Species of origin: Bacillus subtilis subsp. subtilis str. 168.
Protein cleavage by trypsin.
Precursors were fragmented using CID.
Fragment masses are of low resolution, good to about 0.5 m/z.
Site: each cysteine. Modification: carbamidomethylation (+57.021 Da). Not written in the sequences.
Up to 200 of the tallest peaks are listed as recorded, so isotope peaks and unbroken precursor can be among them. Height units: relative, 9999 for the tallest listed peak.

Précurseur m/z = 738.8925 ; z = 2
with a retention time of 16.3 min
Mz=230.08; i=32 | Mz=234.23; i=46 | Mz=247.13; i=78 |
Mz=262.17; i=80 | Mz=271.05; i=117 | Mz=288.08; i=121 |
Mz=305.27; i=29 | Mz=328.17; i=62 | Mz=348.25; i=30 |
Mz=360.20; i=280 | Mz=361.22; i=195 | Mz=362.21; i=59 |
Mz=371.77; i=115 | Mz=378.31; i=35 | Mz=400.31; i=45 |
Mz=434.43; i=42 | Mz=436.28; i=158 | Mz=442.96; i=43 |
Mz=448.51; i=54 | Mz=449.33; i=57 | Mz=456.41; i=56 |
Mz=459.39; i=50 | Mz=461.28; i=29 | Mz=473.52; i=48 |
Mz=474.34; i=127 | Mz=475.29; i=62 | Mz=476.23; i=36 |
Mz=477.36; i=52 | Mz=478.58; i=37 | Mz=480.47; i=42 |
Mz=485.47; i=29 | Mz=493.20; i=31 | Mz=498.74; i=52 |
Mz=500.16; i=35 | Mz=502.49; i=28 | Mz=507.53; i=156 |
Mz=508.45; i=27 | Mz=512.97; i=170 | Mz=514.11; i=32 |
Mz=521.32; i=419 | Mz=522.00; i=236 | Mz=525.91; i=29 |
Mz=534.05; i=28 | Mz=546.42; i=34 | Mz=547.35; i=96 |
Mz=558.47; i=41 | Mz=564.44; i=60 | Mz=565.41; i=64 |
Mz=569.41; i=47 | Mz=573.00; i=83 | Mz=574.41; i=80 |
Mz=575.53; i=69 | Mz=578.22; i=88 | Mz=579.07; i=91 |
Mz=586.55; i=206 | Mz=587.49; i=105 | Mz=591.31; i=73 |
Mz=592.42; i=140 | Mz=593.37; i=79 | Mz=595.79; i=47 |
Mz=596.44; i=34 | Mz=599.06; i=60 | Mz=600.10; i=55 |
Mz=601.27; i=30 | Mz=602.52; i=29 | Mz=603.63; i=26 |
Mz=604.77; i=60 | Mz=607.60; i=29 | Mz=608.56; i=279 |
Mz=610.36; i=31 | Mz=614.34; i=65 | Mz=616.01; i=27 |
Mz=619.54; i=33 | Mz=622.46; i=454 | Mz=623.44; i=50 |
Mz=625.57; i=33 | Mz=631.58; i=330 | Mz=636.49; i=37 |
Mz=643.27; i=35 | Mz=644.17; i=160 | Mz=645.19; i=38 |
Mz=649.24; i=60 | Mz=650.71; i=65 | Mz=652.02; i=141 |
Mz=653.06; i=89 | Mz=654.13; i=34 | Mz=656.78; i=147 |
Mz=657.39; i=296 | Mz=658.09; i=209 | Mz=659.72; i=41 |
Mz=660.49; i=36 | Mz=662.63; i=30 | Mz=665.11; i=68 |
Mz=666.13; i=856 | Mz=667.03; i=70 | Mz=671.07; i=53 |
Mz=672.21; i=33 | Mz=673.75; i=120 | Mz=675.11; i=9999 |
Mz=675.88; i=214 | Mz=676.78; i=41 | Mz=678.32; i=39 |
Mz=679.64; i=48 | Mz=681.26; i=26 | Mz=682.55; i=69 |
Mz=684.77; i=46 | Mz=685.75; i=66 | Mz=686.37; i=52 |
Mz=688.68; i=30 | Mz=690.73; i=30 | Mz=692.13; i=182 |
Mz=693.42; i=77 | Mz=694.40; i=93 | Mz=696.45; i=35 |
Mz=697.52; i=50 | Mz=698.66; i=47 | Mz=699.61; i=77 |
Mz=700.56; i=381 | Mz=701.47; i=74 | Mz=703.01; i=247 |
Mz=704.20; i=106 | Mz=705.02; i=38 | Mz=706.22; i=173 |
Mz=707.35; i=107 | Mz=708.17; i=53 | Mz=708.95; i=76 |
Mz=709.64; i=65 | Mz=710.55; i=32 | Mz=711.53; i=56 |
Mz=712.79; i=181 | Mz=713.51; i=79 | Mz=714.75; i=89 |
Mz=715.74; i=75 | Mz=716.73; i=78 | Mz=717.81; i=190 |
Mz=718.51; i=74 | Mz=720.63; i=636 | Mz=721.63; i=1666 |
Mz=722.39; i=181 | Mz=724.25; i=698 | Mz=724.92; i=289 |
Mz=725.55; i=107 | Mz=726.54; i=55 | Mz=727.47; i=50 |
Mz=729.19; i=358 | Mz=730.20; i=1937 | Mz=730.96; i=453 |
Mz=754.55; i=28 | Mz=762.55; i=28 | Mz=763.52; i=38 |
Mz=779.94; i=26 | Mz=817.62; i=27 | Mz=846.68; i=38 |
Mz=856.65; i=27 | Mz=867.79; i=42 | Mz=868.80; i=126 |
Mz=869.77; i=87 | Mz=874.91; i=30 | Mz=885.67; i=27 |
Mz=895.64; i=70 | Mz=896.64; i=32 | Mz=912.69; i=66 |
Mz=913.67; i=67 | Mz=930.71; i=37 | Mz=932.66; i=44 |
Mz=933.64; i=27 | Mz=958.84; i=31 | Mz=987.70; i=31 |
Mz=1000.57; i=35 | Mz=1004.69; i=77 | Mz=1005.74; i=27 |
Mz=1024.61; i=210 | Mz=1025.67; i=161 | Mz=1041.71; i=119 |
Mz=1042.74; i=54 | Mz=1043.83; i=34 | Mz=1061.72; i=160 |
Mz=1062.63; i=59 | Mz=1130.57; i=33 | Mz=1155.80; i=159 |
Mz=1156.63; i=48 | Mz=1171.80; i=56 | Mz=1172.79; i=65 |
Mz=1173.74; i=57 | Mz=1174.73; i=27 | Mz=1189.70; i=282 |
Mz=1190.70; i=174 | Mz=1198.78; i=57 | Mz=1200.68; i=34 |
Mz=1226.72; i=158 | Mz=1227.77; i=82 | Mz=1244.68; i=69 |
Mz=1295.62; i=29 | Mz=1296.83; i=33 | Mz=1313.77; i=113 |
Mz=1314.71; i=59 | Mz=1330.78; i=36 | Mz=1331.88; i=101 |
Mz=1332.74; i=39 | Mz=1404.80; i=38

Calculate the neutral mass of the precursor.
1475.770 Da, the result of (m/z minus 1.00728) times 2.

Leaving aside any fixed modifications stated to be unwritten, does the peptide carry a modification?
The answer is no.

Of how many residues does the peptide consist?
Peptide length = 13 residues.

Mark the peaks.
730.20  parent-H2O++
666.13  b12++
724.25  b6-H2O
622.46  b11++
521.32  b9++
1189.70  y11
1024.61  b9-NH3
1190.70  y11 isotope
1025.67  b9-NH3 isotope

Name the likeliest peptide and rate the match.
- MRGQIRGLEMASK, 99%